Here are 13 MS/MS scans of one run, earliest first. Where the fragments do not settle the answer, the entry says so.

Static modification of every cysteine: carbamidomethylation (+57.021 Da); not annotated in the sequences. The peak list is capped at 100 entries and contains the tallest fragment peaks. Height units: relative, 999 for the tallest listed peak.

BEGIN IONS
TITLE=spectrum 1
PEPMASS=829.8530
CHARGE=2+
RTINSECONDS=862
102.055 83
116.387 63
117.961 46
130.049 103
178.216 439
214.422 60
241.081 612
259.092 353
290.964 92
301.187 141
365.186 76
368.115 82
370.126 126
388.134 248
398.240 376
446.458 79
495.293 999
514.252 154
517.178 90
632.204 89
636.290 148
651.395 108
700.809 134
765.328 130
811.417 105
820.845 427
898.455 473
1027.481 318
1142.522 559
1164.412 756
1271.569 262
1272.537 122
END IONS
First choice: unidentified
Precursor neutral mass: 1657.691 Da

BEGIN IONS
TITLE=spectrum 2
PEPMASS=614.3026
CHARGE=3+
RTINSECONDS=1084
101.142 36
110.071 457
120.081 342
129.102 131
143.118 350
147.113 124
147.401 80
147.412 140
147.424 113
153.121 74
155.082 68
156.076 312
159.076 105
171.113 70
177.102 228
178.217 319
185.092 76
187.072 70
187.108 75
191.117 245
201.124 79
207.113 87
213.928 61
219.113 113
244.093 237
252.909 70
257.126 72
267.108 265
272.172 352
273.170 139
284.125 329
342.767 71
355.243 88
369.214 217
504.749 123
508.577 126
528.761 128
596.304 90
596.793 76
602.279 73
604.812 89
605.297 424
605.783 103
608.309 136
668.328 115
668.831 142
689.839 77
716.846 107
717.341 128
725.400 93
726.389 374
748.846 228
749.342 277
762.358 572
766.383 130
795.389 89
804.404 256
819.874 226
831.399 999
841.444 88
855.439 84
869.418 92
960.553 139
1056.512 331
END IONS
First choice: unidentified
Precursor neutral mass: 1839.886 Da

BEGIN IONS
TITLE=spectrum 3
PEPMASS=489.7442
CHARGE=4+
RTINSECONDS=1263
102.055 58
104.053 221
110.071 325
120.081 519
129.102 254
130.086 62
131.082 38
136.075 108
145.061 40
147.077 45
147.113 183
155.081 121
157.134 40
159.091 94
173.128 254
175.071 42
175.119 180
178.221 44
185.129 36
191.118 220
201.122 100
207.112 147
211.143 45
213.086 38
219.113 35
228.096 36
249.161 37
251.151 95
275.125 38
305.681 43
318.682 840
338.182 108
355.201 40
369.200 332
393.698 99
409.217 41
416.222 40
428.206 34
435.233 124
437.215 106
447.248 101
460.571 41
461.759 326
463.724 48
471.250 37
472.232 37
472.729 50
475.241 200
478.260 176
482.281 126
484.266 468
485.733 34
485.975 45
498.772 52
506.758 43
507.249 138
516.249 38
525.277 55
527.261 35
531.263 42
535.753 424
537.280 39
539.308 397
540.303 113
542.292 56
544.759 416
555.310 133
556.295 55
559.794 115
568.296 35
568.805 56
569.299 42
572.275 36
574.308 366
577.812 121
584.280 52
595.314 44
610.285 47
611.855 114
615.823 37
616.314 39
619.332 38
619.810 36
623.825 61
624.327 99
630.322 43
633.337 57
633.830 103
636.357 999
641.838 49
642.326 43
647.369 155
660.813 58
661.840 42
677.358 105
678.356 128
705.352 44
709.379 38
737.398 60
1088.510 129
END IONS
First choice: SLHHVPDSASGMTPGLGHR - 0.99
Mods: none
Theoretical neutral mass: 1954.9432 Da
Precursor neutral mass: 1954.948 Da
What each peak is:
m/z 175.119: y_1
m/z 369.200: y_3
m/z 482.281: y_4
m/z 539.308: y_5
m/z 636.357: y_6
m/z 318.682: y_6^2
m/z 737.398: y_7
m/z 506.758: y_10^2
m/z 201.122: b_2
m/z 338.182: b_3
m/z 475.241: b_4
m/z 574.308: b_5
m/z 393.698: b_7^2
m/z 437.215: b_8^2
m/z 472.729: b_9^2
m/z 516.249: b_10^2
m/z 1088.510: b_11
m/z 544.759: b_11^2
m/z 610.285: b_12^2
m/z 660.813: b_13^2
m/z 619.332: y_6-NH3
m/z 556.295: b_5-H2O
m/z 428.206: b_8-H2O^2
m/z 463.724: b_9-H2O^2
m/z 507.249: b_10-H2O^2
m/z 535.753: b_11-H2O^2
m/z 173.128: a_2
m/z 447.248: a_4
m/z 145.061: internal-SG
m/z 155.081: internal-PG
m/z 213.086: internal-PD
m/z 251.151: internal-LH
m/z 275.125: internal-HH
m/z 471.250: internal-HHVP
m/z 104.053: Imm-M
m/z 110.071: Imm-H
m/z 540.303: y_5+i

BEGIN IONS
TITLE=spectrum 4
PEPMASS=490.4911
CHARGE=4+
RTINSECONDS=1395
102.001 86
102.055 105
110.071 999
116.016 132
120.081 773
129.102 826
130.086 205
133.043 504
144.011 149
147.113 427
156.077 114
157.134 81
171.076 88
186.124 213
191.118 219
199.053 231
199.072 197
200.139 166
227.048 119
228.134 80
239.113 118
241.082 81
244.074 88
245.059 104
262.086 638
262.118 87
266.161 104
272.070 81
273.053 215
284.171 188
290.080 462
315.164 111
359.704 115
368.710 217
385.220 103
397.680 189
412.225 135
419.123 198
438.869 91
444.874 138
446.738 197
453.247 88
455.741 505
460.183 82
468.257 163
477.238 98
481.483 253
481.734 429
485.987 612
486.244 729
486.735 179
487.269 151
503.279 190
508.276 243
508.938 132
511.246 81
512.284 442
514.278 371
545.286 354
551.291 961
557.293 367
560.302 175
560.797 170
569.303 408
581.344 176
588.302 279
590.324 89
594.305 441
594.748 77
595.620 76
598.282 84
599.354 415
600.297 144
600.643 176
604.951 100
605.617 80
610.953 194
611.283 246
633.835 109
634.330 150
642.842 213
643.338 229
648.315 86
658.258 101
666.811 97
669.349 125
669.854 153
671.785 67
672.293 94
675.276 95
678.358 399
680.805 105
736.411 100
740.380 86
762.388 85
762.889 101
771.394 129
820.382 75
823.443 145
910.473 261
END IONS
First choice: EECGKAFNISSHLTTHK - 0.50; else EECGKAFNLSSHLTTHK - 0.50
Precursor neutral mass: 1957.935 Da
What each peak is, assuming the first:
m/z 147.113: y_1
m/z 284.171: y_2
m/z 385.220: y_3
m/z 599.354: y_5
m/z 736.411: y_6
m/z 368.710: y_6^2
m/z 823.443: y_7
m/z 412.225: y_7^2
m/z 910.473: y_8
m/z 455.741: y_8^2
m/z 512.284: y_9^2
m/z 569.303: y_10^2
m/z 642.842: y_11^2
m/z 678.358: y_12^2
m/z 514.278: y_14^3
m/z 419.123: b_3
m/z 675.276: b_6
m/z 680.805: b_12^2
m/z 604.951: b_16^3
m/z 129.102: y_1-H2O
m/z 130.086: y_1-NH3
m/z 266.161: y_2-H2O
m/z 468.257: y_4-H2O
m/z 581.344: y_5-H2O
m/z 359.704: y_6-H2O^2
m/z 446.738: y_8-H2O^2
m/z 503.279: y_9-H2O^2
m/z 560.302: y_10-H2O^2
m/z 560.797: y_10-NH3^2
m/z 633.835: y_11-H2O^2
m/z 634.330: y_11-NH3^2
m/z 669.349: y_12-H2O^2
m/z 241.082: b_2-H2O
m/z 460.183: b_8-NH3^2
m/z 672.293: b_12-NH3^2
m/z 102.055: a_1
m/z 485.987: prec-H2O^4
m/z 186.124: internal-GK
m/z 200.139: internal-KA
m/z 228.134: internal-NI
m/z 239.113: internal-TH
m/z 262.086: internal-EC-CO
m/z 262.118: internal-FN
m/z 272.070: internal-EC-H2O
m/z 290.080: internal-EC
m/z 315.164: internal-NIS
m/z 453.247: internal-HLTT
m/z 110.071: Imm-H
m/z 120.081: Imm-F
m/z 133.043: Imm-C(cam)
m/z 486.244: prec-H2O^4+i
m/z 643.338: y_11^2+i
m/z 669.854: y_12-H2O^2+i

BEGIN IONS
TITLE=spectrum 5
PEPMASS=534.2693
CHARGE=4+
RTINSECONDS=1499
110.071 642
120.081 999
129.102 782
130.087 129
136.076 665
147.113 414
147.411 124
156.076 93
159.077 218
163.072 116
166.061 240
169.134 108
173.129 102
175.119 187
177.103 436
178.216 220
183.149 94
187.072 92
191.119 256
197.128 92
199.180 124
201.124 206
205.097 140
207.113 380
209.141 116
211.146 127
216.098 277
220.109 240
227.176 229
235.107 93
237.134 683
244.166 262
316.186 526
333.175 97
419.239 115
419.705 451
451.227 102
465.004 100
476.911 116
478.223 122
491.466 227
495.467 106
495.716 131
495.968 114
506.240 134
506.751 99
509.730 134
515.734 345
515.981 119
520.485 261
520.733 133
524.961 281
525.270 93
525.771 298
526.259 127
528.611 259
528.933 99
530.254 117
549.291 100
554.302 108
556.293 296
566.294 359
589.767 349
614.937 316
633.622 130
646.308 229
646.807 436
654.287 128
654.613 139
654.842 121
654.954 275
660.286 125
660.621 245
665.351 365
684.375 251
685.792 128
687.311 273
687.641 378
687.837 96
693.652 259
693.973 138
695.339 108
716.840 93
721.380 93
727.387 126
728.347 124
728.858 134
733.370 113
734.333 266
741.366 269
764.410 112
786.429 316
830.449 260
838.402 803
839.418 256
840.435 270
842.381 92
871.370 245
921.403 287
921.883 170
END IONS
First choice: no confident match
Precursor neutral mass: 2133.048 Da

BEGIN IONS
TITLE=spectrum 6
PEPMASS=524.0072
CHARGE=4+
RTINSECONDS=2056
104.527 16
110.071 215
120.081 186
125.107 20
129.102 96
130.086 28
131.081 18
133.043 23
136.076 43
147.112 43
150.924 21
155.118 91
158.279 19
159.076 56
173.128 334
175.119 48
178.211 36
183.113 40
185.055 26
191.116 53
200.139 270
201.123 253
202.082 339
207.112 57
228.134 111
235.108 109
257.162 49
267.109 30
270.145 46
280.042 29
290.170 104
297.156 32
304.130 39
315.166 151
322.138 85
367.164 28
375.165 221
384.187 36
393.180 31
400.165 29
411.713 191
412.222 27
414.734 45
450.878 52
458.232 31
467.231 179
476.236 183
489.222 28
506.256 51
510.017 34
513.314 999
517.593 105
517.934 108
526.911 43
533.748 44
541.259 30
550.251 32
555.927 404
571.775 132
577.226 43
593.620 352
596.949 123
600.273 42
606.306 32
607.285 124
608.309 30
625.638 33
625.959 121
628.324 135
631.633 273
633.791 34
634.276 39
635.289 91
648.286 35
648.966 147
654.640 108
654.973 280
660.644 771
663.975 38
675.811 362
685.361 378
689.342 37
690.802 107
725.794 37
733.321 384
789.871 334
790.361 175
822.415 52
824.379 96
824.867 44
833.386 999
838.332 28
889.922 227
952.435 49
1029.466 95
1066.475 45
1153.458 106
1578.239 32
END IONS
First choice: no confident match
Precursor neutral mass: 2092.000 Da

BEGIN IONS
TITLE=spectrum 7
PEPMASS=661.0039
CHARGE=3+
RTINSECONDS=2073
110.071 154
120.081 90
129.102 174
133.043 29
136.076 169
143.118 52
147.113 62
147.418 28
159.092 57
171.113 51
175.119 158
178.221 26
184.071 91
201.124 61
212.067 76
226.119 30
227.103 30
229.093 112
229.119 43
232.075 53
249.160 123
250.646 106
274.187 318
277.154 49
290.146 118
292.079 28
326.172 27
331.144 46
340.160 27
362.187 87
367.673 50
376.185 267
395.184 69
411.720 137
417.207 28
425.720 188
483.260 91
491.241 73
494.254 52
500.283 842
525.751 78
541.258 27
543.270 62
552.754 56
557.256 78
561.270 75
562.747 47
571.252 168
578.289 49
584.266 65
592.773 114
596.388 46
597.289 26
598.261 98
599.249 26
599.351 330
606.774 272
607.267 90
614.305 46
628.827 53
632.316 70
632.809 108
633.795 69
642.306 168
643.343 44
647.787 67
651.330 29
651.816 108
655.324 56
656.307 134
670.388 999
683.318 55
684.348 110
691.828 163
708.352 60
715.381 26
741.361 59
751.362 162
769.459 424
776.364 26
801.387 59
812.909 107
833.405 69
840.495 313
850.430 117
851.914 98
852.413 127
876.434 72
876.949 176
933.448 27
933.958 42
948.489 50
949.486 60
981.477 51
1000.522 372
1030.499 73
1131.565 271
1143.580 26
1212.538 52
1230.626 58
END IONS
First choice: NNKWAHVMCAVAVPEVR - 0.99
Mods: only the fixed ones
Theoretical neutral mass: 1979.9822 Da
Precursor neutral mass: 1979.990 Da
What each peak is:
m/z 175.119: y_1
m/z 274.187: y_2
m/z 500.283: y_4
m/z 250.646: y_4^2
m/z 599.351: y_5
m/z 670.388: y_6
m/z 769.459: y_7
m/z 840.495: y_8
m/z 1000.522: y_9
m/z 1131.565: y_10
m/z 1230.626: y_11
m/z 684.348: y_12^2
m/z 812.909: y_14^2
m/z 876.949: y_15^2
m/z 229.093: b_2
m/z 543.270: b_4
m/z 614.305: b_5
m/z 751.362: b_6
m/z 376.185: b_6^2
m/z 850.430: b_7
m/z 425.720: b_7^2
m/z 981.477: b_8
m/z 491.241: b_8^2
m/z 571.252: b_9^2
m/z 1212.538: b_10
m/z 606.774: b_10^2
m/z 656.307: b_11^2
m/z 691.828: b_12^2
m/z 741.361: b_13^2
m/z 483.260: y_4-NH3
m/z 212.067: b_2-NH3
m/z 340.160: b_3-NH3
m/z 367.673: b_6-NH3^2
m/z 833.405: b_7-NH3
m/z 417.207: b_7-NH3^2
m/z 562.747: b_9-NH3^2
m/z 598.261: b_10-NH3^2
m/z 647.787: b_11-NH3^2
m/z 683.318: b_12-NH3^2
m/z 655.324: prec-NH3^3
m/z 143.118: internal-AV-CO
m/z 171.113: internal-AV
m/z 201.124: internal-EV-CO
m/z 227.103: internal-PE
m/z 229.119: internal-EV
m/z 232.075: internal-CA
m/z 292.079: internal-MC
m/z 326.172: internal-VPE
m/z 331.144: internal-CAV
m/z 395.184: internal-WAH
m/z 494.254: internal-WAHV
m/z 110.071: Imm-H
m/z 133.043: Imm-C(cam)
m/z 159.092: Imm-W
m/z 607.267: b_10^2+i

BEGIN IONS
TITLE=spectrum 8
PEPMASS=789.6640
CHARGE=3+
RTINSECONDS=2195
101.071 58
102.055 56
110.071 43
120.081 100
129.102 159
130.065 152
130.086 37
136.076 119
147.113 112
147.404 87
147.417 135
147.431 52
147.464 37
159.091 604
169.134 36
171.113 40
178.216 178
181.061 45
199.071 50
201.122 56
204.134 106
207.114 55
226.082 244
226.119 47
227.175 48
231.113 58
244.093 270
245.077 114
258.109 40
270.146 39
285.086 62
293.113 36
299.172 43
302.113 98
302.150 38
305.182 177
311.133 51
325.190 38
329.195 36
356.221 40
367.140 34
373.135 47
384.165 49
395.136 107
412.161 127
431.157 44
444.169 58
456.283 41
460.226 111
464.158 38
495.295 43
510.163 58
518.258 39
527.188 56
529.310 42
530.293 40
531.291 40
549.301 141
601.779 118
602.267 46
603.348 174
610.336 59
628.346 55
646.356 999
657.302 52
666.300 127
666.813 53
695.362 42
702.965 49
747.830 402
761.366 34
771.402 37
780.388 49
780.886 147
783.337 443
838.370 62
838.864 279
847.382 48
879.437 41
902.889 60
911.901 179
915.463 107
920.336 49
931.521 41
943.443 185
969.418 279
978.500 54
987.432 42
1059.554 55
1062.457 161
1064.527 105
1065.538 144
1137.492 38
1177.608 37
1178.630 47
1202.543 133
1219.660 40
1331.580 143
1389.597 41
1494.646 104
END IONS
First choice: ENWDEQAYECVCHPPFTGK - 0.99
Mods: only the fixed ones
Theoretical neutral mass: 2365.9732 Da
Precursor neutral mass: 2365.970 Da
What each peak is:
m/z 147.113: y_1
m/z 204.134: y_2
m/z 305.182: y_3
m/z 549.301: y_5
m/z 646.356: y_6
m/z 943.443: y_8
m/z 1202.543: y_10
m/z 601.779: y_10^2
m/z 1331.580: y_11
m/z 666.300: y_11^2
m/z 1494.646: y_12
m/z 747.830: y_12^2
m/z 783.337: y_13^2
m/z 847.382: y_14^2
m/z 911.901: y_15^2
m/z 969.418: y_16^2
m/z 1062.457: y_17^2
m/z 244.093: b_2
m/z 129.102: y_1-H2O
m/z 130.086: y_1-NH3
m/z 531.291: y_5-H2O
m/z 628.346: y_6-H2O
m/z 657.302: y_11-H2O^2
m/z 838.370: y_14-H2O^2
m/z 838.864: y_14-NH3^2
m/z 902.889: y_15-H2O^2
m/z 226.082: b_2-H2O
m/z 412.161: b_3-H2O
m/z 527.188: b_4-H2O
m/z 102.055: a_1
m/z 245.077: internal-DE
m/z 258.109: internal-EQ
m/z 293.113: internal-YE
m/z 302.113: internal-WD
m/z 373.135: internal-DEQ
m/z 431.157: internal-WDE
m/z 444.169: internal-DEQA
m/z 101.071: Imm-Q
m/z 110.071: Imm-H
m/z 120.081: Imm-F
m/z 136.076: Imm-Y
m/z 159.091: Imm-W
m/z 666.813: y_11^2+i

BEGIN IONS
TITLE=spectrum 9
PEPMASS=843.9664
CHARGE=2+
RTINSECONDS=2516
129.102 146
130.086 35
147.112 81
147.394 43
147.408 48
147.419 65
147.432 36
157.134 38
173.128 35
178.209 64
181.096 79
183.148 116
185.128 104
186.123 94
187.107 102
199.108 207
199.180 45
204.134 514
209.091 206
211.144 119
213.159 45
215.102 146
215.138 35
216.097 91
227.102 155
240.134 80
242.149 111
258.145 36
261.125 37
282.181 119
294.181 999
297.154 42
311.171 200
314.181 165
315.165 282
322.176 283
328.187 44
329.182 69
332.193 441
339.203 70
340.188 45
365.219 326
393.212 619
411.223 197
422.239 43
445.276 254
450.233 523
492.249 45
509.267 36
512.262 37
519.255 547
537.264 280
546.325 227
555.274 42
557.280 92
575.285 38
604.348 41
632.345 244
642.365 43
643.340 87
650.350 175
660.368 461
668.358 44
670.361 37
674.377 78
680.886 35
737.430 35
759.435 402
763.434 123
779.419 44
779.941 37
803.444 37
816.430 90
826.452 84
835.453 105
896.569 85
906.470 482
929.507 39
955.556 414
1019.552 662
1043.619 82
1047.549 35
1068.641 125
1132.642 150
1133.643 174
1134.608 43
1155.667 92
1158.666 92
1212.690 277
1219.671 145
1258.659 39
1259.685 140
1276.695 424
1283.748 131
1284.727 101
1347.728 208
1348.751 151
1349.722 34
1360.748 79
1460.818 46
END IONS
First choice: unassigned
Precursor neutral mass: 1685.918 Da

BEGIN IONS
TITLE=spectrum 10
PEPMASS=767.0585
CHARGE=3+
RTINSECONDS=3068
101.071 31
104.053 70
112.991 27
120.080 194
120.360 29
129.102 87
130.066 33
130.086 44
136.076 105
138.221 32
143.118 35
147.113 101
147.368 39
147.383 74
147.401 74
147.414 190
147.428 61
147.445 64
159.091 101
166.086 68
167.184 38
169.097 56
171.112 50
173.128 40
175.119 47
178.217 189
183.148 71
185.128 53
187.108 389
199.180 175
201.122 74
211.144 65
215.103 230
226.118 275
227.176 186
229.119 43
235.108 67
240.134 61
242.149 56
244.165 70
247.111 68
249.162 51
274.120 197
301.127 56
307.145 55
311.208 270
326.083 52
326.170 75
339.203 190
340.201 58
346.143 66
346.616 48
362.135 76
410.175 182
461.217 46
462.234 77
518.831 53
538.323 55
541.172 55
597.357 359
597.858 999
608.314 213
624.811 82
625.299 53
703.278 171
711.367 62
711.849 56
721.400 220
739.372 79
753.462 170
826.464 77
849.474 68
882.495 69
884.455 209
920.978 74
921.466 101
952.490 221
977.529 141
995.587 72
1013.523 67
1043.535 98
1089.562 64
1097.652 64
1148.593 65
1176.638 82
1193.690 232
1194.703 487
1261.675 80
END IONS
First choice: unknown
Precursor neutral mass: 2298.154 Da

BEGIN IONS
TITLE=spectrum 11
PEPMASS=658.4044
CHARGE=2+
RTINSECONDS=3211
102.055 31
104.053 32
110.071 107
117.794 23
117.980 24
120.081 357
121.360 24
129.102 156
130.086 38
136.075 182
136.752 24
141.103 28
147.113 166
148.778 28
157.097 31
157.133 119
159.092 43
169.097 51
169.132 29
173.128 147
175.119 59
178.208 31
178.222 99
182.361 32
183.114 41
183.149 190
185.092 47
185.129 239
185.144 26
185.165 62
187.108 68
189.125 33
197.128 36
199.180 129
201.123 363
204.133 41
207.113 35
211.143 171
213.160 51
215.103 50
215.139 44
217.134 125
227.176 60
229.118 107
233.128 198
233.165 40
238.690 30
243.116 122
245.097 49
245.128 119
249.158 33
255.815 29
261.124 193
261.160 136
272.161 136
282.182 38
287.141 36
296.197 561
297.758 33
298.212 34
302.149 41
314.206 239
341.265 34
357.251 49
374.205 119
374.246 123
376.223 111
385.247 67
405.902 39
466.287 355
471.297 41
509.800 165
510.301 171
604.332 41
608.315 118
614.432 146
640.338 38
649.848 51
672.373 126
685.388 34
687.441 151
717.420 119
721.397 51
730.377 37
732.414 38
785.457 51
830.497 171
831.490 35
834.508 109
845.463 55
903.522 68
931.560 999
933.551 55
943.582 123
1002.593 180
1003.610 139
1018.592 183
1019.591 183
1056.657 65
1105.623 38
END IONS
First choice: unknown
Precursor neutral mass: 1314.794 Da

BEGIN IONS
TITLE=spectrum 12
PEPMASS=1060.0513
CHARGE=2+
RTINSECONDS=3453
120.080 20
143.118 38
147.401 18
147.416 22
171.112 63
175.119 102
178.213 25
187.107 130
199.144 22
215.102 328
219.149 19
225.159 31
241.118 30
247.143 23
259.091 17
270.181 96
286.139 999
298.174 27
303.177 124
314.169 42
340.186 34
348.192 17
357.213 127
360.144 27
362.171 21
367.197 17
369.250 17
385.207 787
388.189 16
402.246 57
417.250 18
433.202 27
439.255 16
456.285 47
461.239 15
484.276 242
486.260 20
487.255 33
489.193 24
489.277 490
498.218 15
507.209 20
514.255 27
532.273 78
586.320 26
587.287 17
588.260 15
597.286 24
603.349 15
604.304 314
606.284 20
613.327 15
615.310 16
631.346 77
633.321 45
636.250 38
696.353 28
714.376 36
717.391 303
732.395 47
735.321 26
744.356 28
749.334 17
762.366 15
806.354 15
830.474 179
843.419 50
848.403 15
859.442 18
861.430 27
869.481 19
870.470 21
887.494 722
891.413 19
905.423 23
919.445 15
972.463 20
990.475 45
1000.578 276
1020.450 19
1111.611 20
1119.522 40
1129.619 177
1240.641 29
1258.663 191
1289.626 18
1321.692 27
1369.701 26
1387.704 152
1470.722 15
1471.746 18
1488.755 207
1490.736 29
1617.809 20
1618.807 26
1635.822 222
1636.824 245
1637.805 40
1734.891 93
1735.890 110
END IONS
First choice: DVAVVFTEEELGLLDSVQR - 0.98
Mods: none
Theoretical neutral mass: 2118.0845 Da
Precursor neutral mass: 2118.088 Da
What each peak is:
m/z 175.119: y_1
m/z 303.177: y_2
m/z 402.246: y_3
m/z 489.277: y_4
m/z 604.304: y_5
m/z 717.391: y_6
m/z 830.474: y_7
m/z 887.494: y_8
m/z 1000.578: y_9
m/z 1129.619: y_10
m/z 1258.663: y_11
m/z 1387.704: y_12
m/z 1488.755: y_13
m/z 1635.822: y_14
m/z 1734.891: y_15
m/z 215.102: b_2
m/z 286.139: b_3
m/z 385.207: b_4
m/z 484.276: b_5
m/z 631.346: b_6
m/z 732.395: b_7
m/z 861.430: b_8
m/z 990.475: b_9
m/z 1119.522: b_10
m/z 1289.626: b_12
m/z 869.481: y_8-H2O
m/z 870.470: y_8-NH3
m/z 1111.611: y_10-H2O
m/z 1240.641: y_11-H2O
m/z 1369.701: y_12-H2O
m/z 1617.809: y_14-H2O
m/z 1618.807: y_14-NH3
m/z 859.442: y_15-NH3^2
m/z 367.197: b_4-H2O
m/z 714.376: b_7-H2O
m/z 843.419: b_8-H2O
m/z 972.463: b_9-H2O
m/z 187.107: a_2
m/z 357.213: a_4
m/z 456.285: a_5
m/z 603.349: a_6
m/z 143.118: internal-VA-CO
m/z 171.112: internal-VA
m/z 199.144: internal-VV
m/z 219.149: internal-VF-CO
m/z 247.143: internal-VF
m/z 259.091: internal-EE
m/z 270.181: internal-VAV
m/z 348.192: internal-VFT
m/z 360.144: internal-TEE
m/z 369.250: internal-VAVV
m/z 417.250: internal-AVVF
m/z 507.209: internal-FTEE
m/z 120.080: Imm-F
m/z 1636.824: y_14+i
m/z 1637.805: y_14+2i
m/z 1735.890: y_15+i

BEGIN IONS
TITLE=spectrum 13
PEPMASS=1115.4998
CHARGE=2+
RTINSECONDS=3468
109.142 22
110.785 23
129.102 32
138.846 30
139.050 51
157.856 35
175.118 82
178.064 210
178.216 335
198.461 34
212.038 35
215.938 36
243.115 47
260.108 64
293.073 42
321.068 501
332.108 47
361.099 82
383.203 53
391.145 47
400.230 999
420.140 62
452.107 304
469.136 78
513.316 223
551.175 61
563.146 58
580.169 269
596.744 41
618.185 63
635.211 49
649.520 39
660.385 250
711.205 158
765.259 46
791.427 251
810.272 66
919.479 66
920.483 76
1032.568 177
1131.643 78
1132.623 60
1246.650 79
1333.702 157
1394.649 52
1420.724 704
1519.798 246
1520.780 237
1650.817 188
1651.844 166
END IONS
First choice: CCMQMVSSDVLQMFLPQR - 0.99
Mods: only the fixed ones
Theoretical neutral mass: 2228.9873 Da
Precursor neutral mass: 2228.985 Da
What each peak is:
m/z 175.118: y_1
m/z 400.230: y_3
m/z 513.316: y_4
m/z 660.385: y_5
m/z 791.427: y_6
m/z 919.479: y_7
m/z 1032.568: y_8
m/z 1131.643: y_9
m/z 1246.650: y_10
m/z 1333.702: y_11
m/z 1420.724: y_12
m/z 1519.798: y_13
m/z 1650.817: y_14
m/z 321.068: b_2
m/z 452.107: b_3
m/z 580.169: b_4
m/z 711.205: b_5
m/z 810.272: b_6
m/z 383.203: y_3-NH3
m/z 563.146: b_4-NH3
m/z 293.073: a_2
m/z 260.108: internal-MQ
m/z 391.145: internal-MQM
m/z 420.140: internal-CMQ
m/z 551.175: internal-CMQM
m/z 920.483: y_7+i
m/z 1520.780: y_13+i
m/z 1651.844: y_14+i

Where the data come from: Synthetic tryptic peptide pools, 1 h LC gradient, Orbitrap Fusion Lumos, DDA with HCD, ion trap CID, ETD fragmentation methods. The sample: run type: standard; material: synthetic tryptic peptide pool. Fragmentation mode: HCD. These are synthetic peptides, not a digest.